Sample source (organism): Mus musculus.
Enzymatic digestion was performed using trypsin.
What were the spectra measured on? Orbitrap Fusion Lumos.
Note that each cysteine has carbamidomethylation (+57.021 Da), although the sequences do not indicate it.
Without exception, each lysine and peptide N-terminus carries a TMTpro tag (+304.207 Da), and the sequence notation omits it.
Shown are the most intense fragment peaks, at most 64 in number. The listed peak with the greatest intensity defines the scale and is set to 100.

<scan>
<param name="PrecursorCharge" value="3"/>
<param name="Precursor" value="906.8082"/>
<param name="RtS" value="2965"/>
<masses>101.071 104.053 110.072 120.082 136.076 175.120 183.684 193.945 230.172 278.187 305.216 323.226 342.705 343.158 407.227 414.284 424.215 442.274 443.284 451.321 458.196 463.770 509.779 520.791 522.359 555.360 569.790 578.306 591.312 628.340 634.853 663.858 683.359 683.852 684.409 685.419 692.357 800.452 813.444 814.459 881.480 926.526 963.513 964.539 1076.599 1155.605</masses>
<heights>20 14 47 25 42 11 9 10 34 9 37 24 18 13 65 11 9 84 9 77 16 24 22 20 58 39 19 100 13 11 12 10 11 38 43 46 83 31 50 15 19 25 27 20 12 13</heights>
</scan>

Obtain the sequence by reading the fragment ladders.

Given a precursor m/z of 906.8082 and a charge of 3+, the neutral mass equals 2717.403 Da.

We read the y series from the C-terminus, starting from water plus a proton (19.018):
y1 451.321: +432.303 = K(+304.21)
y2 522.359: +71.038 = A
y3 685.419: +163.060 = Y
y4 800.452: +115.033 = D
y5 963.513: +163.061 = Y
y6 1076.599: +113.086 = L/I
Intact peptide (MH+) less the final y ion: 1641.81 = a gap that this step does not resolve

The b series is read from the N-terminus and starts from a proton (1.007):
b1 442.274: +441.267 = H with the terminal +304.21
b2 555.360: +113.086 = L/I
b3 684.409: +129.049 = E
b4 813.444: +129.035 = E
b5 926.526: +113.082 = L/I
b7 1155.605: +229.079 = tentatively D + N, order unknown

Between the cleavages of b 1155.605 and y 1076.599, by the precursor mass: 487.21 = a gap that this step does not resolve

Sequence with mass gaps: HLEEL{229.079}{487.21}LYDYAK. Each L may be isoleucine.

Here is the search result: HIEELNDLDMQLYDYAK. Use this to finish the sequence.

229.079 Da is ND, whose residues add up to 229.070.
487.21 Da is LDMQ, whose residues add up to 487.210.
The whole peptide comes to 2717.387 Da, against 2717.403 measured.

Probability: 0.99
Marked peaks: 578.31: b7++; 442.27: b1; 692.36: b9++; 451.32: y1; 407.23: b4++; 522.36: y2; 813.44: b4; 110.07: H immonium; 685.42: y3; 684.41: b3; 136.08: Y immonium; 555.36: b2; 683.85: b9-NH3++; 305.22: whole tag; 800.45: y4; 963.51: y5; 926.53: b5; 463.77: b5++; 101.07: Q immonium; 520.79: b6++; 569.79: b7-NH3++; 342.71: b3++; 104.05: M immonium; 1155.61: b7; 1076.60: y6; 634.85: b8++; 414.28: a1; 683.36: b9-H2O++; 278.19: b2++